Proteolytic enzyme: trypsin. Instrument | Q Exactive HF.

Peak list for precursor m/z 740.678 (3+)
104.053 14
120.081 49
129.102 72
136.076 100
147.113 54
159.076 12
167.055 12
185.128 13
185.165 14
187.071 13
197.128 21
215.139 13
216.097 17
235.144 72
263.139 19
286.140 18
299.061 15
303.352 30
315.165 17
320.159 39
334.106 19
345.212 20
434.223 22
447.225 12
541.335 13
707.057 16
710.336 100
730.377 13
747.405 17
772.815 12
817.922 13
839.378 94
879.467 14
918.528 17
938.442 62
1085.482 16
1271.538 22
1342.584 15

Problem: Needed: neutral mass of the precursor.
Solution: Neutral mass: 2219.012 Da; formula: (m/z − 1.00728) × 3.

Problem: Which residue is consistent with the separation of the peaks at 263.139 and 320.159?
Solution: The spacing comes out at 57.020. That corresponds to glycine (G), residue mass 57.021.

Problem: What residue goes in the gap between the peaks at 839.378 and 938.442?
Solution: The separation is 99.064, consistent with valine (V) at residue mass 99.068.

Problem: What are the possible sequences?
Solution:
1. VYGLTNVMAGEM[Oxidation]VEFETGEK, 0.99

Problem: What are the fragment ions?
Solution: y1 = 147.113 | y4 = 434.223 | y6 = 710.336 | y7 = 839.378 | y8 = 938.442 | y9 = 1085.482 | y11 = 1271.538 | y12 = 1342.584 | b2 = 263.139 | b3 = 320.159 | b7 = 747.405 | y1-H2O = 129.102 | y3-H2O = 315.165 | b7-NH3 = 730.377 | a2 = 235.144 | int(TG) = 159.076 | int(GE) = 187.071 | int(LT-H2O) = 197.128 | int(LT) = 215.139 | int(TN) = 216.097 | int(GEM[Oxidation]) = 334.106 | immonium M = 104.053 | immonium F = 120.081 | immonium Y = 136.076

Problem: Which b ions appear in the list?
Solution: b2, b3 and b7.

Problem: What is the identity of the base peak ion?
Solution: At m/z 136.076 the ion is immonium Y, which denotes the immonium ion of tyrosine.

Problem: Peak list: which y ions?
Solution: y1, y4, y6, y7, y8, y9, y11 and y12.

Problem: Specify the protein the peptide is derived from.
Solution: ATP synthase subunit alpha (atpA, B9L7Y5, Nautilia profundicola), residues 38 to 57.